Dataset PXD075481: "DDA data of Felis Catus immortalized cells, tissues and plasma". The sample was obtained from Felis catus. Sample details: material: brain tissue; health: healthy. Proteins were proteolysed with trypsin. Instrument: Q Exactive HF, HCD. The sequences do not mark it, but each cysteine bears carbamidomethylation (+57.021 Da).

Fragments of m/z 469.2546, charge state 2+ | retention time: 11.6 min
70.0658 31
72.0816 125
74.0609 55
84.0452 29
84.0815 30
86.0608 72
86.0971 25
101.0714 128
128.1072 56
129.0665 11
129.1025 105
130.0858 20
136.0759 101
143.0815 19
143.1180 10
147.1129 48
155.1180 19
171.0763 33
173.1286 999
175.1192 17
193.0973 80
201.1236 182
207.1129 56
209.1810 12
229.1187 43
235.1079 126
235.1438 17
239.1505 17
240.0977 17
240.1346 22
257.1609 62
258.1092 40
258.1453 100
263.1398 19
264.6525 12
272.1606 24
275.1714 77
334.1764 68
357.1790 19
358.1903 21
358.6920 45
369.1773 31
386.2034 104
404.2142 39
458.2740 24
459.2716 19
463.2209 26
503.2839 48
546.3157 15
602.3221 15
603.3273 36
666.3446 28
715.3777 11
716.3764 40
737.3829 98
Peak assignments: 147.1129 -> y1 +K | 275.1714 -> y2 +Q | 404.2142 -> y3 +E | 503.2839 -> y4 +V | 666.3446 -> y5 +Y | 737.3829 -> y6 +A | 201.1236 -> b2 +TV | 272.1606 -> b3 +A | 129.1025 -> y1-H2O | 130.0858 -> y1-NH3 | 257.1609 -> y2-H2O | 258.1453 -> y2-NH3 | 386.2034 -> y3-H2O | 74.0609 -> a1 | 173.1286 -> a2 | 207.1129 -> internal AY-CO | 229.1187 -> internal VE | 235.1079 -> internal AY | 235.1438 -> internal YV-CO | 240.0977 -> internal EQ-H2O | 258.1092 -> internal EQ | 263.1398 -> internal YV | 334.1764 -> internal VAY | 357.1790 -> internal VEQ | 463.2209 -> internal AYVE | 72.0816 -> immonium V | 84.0452 -> immonium E-H2O | 84.0815 -> immonium K-NH3 | 101.0714 -> immonium Q | 136.0759 -> immonium Y
Proposed sequence: TVAYVEQK
ID confidence: 99%
Mods: none
Elemental formula: C42H68N10O14
Monoisotopic mass: 936.4916 Da
Precursor mass error: +3.2 ppm
Cleavages seen: 6 of 7
Source protein: Protein disulfide-isomerase (PDIA3, A0ABI8ACP4)
Protein positions: 219-226
Species: Felis catus
Residues the ladder does not order: T1-V2